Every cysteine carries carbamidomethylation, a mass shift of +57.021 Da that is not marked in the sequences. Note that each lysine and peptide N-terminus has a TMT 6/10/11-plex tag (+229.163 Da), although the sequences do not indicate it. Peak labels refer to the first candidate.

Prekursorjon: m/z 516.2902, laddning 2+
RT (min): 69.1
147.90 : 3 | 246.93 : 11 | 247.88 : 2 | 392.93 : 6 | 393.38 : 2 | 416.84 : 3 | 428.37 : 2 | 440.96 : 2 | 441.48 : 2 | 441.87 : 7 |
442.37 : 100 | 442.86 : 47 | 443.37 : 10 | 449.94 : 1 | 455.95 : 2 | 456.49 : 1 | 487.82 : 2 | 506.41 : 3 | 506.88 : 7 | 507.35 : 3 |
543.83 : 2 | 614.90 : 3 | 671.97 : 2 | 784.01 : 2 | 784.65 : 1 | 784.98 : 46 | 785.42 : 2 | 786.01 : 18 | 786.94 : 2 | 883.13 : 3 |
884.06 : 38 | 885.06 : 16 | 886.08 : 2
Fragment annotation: 784.98 b5, 884.06 b6, 885.06 b6 M+1, 246.93 y2, 506.88 precursor-H2O^2+, 614.90 b3, 147.90 y1, 416.84 y4, 671.97 b4
Best match: QWAGLVE 0.35
Precursor neutral mass: 1030.566 Da

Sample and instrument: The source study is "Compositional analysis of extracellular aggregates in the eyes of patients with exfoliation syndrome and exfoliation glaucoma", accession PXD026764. Derived from Homo sapiens. Lens capsule and aqueous humor from cataract surgery patients with exfoliation syndrome or exfoliation glaucoma were compared with cataract controls using TMT proteomics. The aim was to define the composition of exfoliation material and find biomarkers. Sample details: material: lens capsule; fraction: 23% acetonitrile elution step. For digestion, trypsin was used. Recorded with CID fragmentation (instrument: Orbitrap Fusion). MS2 resolution: low (0.5 m/z tolerance).